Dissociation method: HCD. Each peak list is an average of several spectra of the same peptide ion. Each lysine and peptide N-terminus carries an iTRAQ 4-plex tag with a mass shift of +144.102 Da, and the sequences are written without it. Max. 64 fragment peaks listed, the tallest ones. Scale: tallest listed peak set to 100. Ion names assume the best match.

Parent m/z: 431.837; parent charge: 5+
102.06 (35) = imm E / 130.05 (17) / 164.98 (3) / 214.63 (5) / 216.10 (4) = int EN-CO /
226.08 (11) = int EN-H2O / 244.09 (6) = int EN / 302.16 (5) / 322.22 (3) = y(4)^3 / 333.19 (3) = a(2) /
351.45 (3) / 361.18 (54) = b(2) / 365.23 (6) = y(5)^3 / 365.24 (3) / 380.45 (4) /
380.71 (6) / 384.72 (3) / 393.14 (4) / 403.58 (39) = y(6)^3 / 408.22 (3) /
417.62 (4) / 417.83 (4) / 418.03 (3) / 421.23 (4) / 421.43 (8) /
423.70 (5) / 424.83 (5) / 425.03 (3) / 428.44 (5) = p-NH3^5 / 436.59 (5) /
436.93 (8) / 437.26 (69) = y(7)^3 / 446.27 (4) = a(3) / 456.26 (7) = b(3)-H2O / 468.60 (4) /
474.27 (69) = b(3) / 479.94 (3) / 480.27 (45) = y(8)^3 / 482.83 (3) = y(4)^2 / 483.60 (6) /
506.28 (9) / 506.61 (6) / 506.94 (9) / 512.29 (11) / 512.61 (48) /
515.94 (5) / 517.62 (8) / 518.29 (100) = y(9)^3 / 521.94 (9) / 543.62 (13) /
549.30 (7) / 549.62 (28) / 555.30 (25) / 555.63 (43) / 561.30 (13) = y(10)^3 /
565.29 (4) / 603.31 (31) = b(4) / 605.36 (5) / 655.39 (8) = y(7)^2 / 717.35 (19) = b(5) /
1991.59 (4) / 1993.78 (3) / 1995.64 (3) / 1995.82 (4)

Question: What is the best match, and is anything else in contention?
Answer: SELENETDEEKKK
Confidence in the match: almost certain

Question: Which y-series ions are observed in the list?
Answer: y4, y5, y6, y7, y8, y9 and y10.

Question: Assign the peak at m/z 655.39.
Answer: The ion y(7)^2 gives the peak at m/z 655.39; it corresponds to the last 7 residues (TDEEKKK), charge 2+.

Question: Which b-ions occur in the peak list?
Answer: b2, b3, b4 and b5.